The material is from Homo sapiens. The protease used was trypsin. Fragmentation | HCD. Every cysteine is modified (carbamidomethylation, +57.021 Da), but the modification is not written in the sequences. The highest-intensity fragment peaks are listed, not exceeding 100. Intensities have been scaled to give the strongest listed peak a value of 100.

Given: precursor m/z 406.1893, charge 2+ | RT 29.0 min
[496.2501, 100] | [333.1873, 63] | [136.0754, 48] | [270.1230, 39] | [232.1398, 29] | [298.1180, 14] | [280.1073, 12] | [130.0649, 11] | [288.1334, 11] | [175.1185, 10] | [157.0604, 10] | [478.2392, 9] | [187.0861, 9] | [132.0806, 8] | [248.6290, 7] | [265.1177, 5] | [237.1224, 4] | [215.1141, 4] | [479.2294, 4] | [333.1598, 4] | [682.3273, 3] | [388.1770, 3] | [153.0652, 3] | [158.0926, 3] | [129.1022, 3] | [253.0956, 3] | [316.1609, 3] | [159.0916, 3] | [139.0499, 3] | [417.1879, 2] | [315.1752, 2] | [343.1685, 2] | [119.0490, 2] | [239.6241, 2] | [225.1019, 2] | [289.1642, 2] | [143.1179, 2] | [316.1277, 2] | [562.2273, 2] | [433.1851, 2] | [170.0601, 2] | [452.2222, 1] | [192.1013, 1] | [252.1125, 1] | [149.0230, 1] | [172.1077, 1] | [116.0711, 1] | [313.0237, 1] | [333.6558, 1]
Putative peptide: EWYTGR, probability 99%
PTMs: none
Explained intensity: 70%
Protein match: ATPase MORC2 (MORC2, Q9Y6X9)
Taxon: Homo sapiens
Measured neutral mass: 810.364 Da
Marked peaks:
m/z 136.0754: imm(Y)
m/z 158.0926: y1-17
m/z 159.0916: imm(W)
m/z 175.1185: y1
m/z 215.1141: y2-17
m/z 232.1398: y2
m/z 237.1224: internal YT-28
m/z 239.6241: y4-18^2
m/z 248.6290: y4^2
m/z 265.1177: internal YT
m/z 288.1334: a2
m/z 298.1180: b2-18
m/z 315.1752: y3-18
m/z 316.1277: b2
m/z 316.1609: y3-17
m/z 333.1873: y3
m/z 478.2392: y4-18
m/z 496.2501: y4
m/z 562.2273: b4-18
m/z 682.3273: y5